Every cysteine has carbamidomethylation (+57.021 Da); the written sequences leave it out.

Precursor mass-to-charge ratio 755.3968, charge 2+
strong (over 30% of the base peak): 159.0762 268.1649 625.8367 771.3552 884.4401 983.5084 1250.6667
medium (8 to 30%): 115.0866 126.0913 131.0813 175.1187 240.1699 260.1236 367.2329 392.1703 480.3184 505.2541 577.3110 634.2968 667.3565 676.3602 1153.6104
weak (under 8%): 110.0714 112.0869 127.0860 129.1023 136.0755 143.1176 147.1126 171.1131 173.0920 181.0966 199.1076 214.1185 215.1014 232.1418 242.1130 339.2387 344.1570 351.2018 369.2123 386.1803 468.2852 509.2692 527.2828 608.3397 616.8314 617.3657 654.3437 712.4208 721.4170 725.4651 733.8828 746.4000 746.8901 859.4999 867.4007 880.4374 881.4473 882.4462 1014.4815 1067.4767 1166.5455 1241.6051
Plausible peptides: {"SATPK(ac)VLHELCGR": "confident, 99%"}
Elemental formula: C64H108N20O20S | Calculated mass: 1508.7769 Da | Error: +1.4 ppm | Matched intensity: 84% | Source protein: Bifunctional protein GlmU (glmU, Q8CJX6) | Protein positions: 22-34 | Organism: Streptomyces coelicolor | Order not shown by the fragments: S1-A2
Ions assigned:
mz,ion
625.8367,y10^2
884.4401,y7
771.3552,y6
1250.6667,y10
268.1649,int. PK(ac)
983.5084,y8
159.0762,b2
126.0913,K(ac)-NH3 immonium
367.2329,int. PK(ac)V
634.2968,y5
676.3602,y11^2
505.2541,y4
260.1236,b3
131.0813,a2
175.1187,y1
1153.6104,y9
667.3565,y11-H2O^2
577.3110,y9^2
480.3184,int. PK(ac)VL
240.1699,int. PK(ac)-CO
392.1703,y3
110.0714,H immonium
351.2018,int. TPK(ac)-H2O
232.1418,y2
143.1176,K(ac) immonium
527.2828,b5
608.3397,b6-H2O
369.2123,int. TPK(ac)
242.1130,b3-H2O
509.2692,b5-H2O
616.8314,y10-H2O^2
171.1131,int. TP-CO
173.0920,int. AT
199.1076,int. TP
181.0966,int. TP-H2O
112.0869,R-NH3 immonium
386.1803,y6^2
721.4170,b7-H2O

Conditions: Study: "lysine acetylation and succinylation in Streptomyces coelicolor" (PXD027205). The sample comes from Streptomyces coelicolor. Conditions of this sample: strain: M145; material: mycelium cells; medium: TSB with 50 mM glucose; time: log phase, 2 days. The protease here was trypsin. Mass spectrometer: Q Exactive HF-X. Fragmentation method: HCD.